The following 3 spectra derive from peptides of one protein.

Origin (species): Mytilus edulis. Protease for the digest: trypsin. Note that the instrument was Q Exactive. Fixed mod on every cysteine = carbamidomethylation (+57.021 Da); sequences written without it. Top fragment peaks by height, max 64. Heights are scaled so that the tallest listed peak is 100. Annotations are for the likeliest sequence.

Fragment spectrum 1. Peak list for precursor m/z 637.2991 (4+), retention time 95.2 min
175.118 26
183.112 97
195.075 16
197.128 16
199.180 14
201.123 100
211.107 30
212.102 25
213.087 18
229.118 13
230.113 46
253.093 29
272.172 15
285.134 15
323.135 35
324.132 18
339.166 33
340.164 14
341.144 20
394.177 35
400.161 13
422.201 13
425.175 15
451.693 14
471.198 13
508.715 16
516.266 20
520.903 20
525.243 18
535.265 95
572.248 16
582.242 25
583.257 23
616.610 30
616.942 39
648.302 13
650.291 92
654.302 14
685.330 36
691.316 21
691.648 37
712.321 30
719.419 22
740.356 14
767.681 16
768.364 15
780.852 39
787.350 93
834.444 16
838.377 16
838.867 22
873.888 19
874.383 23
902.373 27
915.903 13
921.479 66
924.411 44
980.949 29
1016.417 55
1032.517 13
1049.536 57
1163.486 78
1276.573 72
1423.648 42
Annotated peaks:
- 175.118: y(1)
- 535.265: y(4)
- 650.291: y(5)
- 787.350: y(6)
- 394.177: y(6)²⁺
- 902.373: y(7)
- 451.693: y(7)²⁺
- 1016.417: y(8)
- 508.715: y(8)²⁺
- 1163.486: y(9)
- 582.242: y(9)²⁺
- 1276.573: y(10)
- 1423.648: y(11)
- 712.321: y(11)²⁺
- 780.852: y(12)²⁺
- 520.903: y(12)³⁺
- 838.377: y(13)²⁺
- 873.888: y(14)²⁺
- 924.411: y(15)²⁺
- 616.610: y(15)³⁺
- 980.949: y(16)²⁺
- 654.302: y(16)³⁺
- 229.118: b(2)
- 915.903: y(15)-NH3²⁺
- 211.107: b(2)-H2O
- 339.166: b(3)-H2O
- 201.123: a(2)
- 212.102: int. QT-H2O
- 230.113: int. QT
- 253.093: int. DH
- 285.134: int. HF
- 324.132: int. ADH
- 400.161: int. DHF
- 425.175: int. TADH
- 471.198: int. ADHF
- 616.942: y(15)³⁺ 13C
- 874.383: y(14)²⁺ 13C
Candidate: EVQTQLTADHFLFNDHDSCLR (confidence 99%)

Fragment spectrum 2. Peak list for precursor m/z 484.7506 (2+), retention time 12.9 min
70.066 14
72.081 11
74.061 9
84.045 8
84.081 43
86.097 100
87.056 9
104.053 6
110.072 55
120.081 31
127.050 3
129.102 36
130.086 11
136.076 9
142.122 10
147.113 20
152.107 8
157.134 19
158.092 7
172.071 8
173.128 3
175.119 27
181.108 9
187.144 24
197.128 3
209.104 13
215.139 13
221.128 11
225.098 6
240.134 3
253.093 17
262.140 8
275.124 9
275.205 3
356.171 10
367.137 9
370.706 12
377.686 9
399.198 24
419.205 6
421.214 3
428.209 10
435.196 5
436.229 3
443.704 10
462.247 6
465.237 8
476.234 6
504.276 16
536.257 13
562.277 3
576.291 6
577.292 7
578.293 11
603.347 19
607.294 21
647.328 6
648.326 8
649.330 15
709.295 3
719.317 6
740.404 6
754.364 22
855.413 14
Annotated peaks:
- 147.113: y(1)
- 262.140: y(2)
- 399.198: y(3)
- 536.257: y(4)
- 607.294: y(5)
- 754.364: y(6)
- 377.686: y(6)²⁺
- 855.413: y(7)
- 428.209: y(7)²⁺
- 215.139: b(2)
- 129.102: y(1)-H2O
- 130.086: y(1)-NH3
- 419.205: y(7)-H2O²⁺
- 197.128: b(2)-H2O
- 187.144: a(2)
- 476.234: precursor-NH3²⁺
- 181.108: int. AH-CO
- 209.104: int. AH
- 225.098: int. HD-CO
- 253.093: int. HD
- 275.124: int. HH
- 356.171: int. FAH
- 74.061: T immonium
- 84.081: K-NH3 immonium
- 86.097: L/I immonium
- 110.072: H immonium
- 120.081: F immonium
Candidate: LTFAHHDK (confidence 99%)

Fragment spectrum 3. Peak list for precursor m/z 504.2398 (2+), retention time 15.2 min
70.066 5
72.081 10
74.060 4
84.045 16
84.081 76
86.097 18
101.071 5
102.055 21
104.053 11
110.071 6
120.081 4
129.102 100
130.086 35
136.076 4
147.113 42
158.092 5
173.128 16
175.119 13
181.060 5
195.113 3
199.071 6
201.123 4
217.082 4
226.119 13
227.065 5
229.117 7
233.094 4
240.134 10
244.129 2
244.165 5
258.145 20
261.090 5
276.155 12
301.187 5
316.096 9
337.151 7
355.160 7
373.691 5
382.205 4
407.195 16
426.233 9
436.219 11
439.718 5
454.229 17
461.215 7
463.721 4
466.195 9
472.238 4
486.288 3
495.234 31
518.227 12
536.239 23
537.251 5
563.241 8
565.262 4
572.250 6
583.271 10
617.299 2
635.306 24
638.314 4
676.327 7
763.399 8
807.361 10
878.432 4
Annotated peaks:
- 147.113: y(1)
- 276.155: y(2)
- 407.195: y(3)
- 536.239: y(4)
- 635.306: y(5)
- 763.399: y(6)
- 382.205: y(6)²⁺
- 878.432: y(7)
- 439.718: y(7)²⁺
- 472.238: b(4)
- 129.102: y(1)-H2O
- 130.086: y(1)-NH3
- 258.145: y(2)-H2O
- 518.227: y(4)-H2O
- 617.299: y(5)-H2O
- 373.691: y(6)-NH3²⁺
- 227.065: b(2)-H2O
- 355.160: b(3)-H2O
- 454.229: b(4)-H2O
- 583.271: b(5)-H2O
- 102.055: a(1)
- 217.082: a(2)
- 495.234: precursor-H2O²⁺
- 201.123: int. VE-CO
- 229.117: int. VE
- 233.094: int. EM-CO
- 244.129: int. DK
- 261.090: int. EM
- 72.081: V immonium
- 84.045: E-H2O immonium
- 84.081: K-NH3 immonium
- 104.053: M immonium
Candidate: EDKVEMEK (confidence 99%)

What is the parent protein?
E2.7.3.3 (MEDL_52161, A0A8S3U7C5).

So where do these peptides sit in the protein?
EDKVEMEK (136-143), EVQTQLTADHFLFNDHDSCLR (169-189), LTFAHHDK (250-257).

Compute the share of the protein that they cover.
In residues: 37 of 352, or 11%.